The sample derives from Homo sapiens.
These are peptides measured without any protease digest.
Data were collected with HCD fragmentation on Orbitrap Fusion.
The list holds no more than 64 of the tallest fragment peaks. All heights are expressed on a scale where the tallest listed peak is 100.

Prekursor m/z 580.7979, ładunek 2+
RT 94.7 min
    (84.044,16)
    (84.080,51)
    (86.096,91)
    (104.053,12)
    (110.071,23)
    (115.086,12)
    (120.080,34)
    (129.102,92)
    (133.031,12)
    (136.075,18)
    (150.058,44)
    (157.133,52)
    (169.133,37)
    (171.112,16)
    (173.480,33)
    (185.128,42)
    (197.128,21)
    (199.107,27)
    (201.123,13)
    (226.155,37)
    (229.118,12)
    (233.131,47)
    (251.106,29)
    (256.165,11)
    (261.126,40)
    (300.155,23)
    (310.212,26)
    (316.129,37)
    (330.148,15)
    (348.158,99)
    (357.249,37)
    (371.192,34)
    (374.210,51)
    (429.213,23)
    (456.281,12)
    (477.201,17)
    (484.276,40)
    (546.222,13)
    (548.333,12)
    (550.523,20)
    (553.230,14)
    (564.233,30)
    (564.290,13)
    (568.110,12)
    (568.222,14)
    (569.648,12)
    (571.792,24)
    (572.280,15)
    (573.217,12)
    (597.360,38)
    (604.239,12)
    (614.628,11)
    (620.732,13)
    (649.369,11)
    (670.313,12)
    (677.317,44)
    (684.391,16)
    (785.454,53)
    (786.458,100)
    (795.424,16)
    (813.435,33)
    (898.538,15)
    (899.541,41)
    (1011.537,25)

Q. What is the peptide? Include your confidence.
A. {"ALADILSEPTM": "99%"}

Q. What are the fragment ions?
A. immonium E-H2O 84.044 | immonium L/I 86.096 | immonium M 104.053 | y1 150.058 | a2 157.133 | b2 185.128 | y2 251.106 | b3 256.165 | internal-LAD 300.155 | y3-H2O 330.148 | y3 348.158 | b4 371.192 | a5 456.281 | y4 477.201 | b5 484.276 | y5-H2O 546.222 | y5 564.233 | prec-H2O++ 571.792 | prec-NH3++ 572.280 | b6 597.360 | y6 677.317 | b7 684.391 | b8-H2O 795.424 | b8 813.435 | b10 1011.537

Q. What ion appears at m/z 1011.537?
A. The peak at m/z 1011.537 is b10: the first 10 residues (ALADILSEPT), charge 1+.

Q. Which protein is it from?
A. Kinase D-interacting substrate of 220 kDa (KIDINS220, Q9ULH0), residues 446 to 456.

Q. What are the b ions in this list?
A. b2, b3, b4, b5, b6, b7, b8 and b10.